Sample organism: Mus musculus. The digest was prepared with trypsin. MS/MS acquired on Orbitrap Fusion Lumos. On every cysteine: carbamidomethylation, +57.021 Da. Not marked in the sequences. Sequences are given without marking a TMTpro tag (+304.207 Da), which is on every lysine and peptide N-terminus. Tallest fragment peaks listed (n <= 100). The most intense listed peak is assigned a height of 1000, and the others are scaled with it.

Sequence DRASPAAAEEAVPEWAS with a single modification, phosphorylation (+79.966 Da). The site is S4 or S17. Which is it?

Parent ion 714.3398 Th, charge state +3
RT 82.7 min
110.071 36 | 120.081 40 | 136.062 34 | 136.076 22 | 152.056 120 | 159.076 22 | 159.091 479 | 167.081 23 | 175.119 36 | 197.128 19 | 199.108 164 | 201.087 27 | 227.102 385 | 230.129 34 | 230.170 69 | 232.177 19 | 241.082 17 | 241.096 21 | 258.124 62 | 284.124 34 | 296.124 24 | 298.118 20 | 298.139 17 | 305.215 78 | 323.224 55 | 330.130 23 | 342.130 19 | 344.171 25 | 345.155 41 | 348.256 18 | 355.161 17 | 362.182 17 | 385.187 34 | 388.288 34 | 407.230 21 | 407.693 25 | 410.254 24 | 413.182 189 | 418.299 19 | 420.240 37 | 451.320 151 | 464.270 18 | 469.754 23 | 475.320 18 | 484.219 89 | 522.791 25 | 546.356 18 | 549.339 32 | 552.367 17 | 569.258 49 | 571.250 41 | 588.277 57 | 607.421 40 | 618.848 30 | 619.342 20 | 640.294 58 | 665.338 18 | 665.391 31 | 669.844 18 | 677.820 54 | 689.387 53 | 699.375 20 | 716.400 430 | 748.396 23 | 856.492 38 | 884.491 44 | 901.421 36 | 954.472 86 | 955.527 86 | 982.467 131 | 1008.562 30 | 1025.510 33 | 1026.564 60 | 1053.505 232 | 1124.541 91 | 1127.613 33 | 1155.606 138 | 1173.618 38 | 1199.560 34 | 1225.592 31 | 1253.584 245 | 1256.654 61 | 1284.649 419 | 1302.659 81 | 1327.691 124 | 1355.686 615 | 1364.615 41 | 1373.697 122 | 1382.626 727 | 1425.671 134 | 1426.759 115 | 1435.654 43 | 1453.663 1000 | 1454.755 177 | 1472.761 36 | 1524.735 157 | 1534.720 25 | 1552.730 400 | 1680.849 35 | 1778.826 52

The residue carrying it is S4: DRAS[Phospho]PAAAEEAVPEWAS. Looking at b10 at 1382.626, b11 at 1453.663 and b12 at 1552.730, the match is with S4, not with S17.

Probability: 90%
Peak labels: 420.240 = b1 +D | 407.693 = b4 2+ +RAS[Phospho] | 982.467 = b6 +PA | 1053.505 = b7 +A | 1124.541 = b8 +A | 1253.584 = b9 +E | 1382.626 = b10 +E | 1453.663 = b11 +A | 1552.730 = b12 +V | 1778.826 = b14 +PE | 159.076 = y2-H2O | 345.155 = y3-H2O | 571.250 = y5-H2O | 716.400 = b4-H3PO4 | 407.230 = b5-H3PO4 2+ | 884.491 = b6-H3PO4 | 955.527 = b7-H3PO4 | 1026.564 = b8-H3PO4 | 1155.606 = b9-H3PO4 | 1284.649 = b10-H3PO4 | 1364.615 = b10-H2O | 1355.686 = b11-H3PO4 | 1435.654 = b11-H2O | 1454.755 = b12-H3PO4 | 1534.720 = b12-H2O | 1680.849 = b14-H3PO4 | 954.472 = a6 | 1025.510 = a7 | 1225.592 = a9 | 1425.671 = a11 | 1524.735 = a12 | 197.128 = internal-VP | 199.108 = internal-PE-CO | 201.087 = internal-AE | 227.102 = internal-PE | 230.129 = internal-WA-CO | 258.124 = internal-WA | 330.130 = internal-AEE | 413.182 = internal-PEW | 484.219 = internal-PEWA | 569.258 = internal-PAAAEE | 159.091 = imm W | 305.215 = tag ion